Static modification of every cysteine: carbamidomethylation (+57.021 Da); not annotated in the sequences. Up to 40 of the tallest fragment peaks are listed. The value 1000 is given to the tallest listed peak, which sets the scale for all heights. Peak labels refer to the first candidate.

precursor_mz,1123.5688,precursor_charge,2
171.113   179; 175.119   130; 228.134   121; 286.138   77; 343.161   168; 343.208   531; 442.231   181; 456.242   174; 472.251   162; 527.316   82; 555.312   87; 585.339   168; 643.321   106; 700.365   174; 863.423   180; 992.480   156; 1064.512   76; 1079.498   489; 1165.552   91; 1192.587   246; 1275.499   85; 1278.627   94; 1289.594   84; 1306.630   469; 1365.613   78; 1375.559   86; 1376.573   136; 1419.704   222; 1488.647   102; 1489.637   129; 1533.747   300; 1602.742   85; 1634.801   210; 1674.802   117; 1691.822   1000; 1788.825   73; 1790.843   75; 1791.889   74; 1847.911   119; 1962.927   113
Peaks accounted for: 171.11: b(2), 175.12: y(1), 228.13: int(NL), 286.14: int(IDG), 343.21: y(3), 456.24: b(5), 472.25: y(4), 527.32: a(6), 555.31: b(6), 585.34: y(5), 700.37: y(6), 863.42: y(7), 992.48: y(8), 1079.50: y(9), 1192.59: y(10), 1289.59: y(11)-NH3, 1306.63: y(11), 1419.70: y(12), 1533.75: y(13), 1634.80: y(14), 1674.80: y(15)-NH3, 1691.82: y(15), 1847.91: y(17), 1962.93: y(18)
Proposed peptide: AVIDGVGTNLNLSEYDLEPAR
Reliability: very high
Other candidates: n/a
Intensity explained: 77% | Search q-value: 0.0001 | Order taken from the database: A1-V2, P19-A20

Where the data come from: The sample was prepared from Nicotiana benthamiana. Sample conditions: material: leaf; treatment: biotin labelling; extract: streptavidin enrichment of biotinylated proteins. The digesting enzyme was trypsin. Acquisition: HCD on Q Exactive.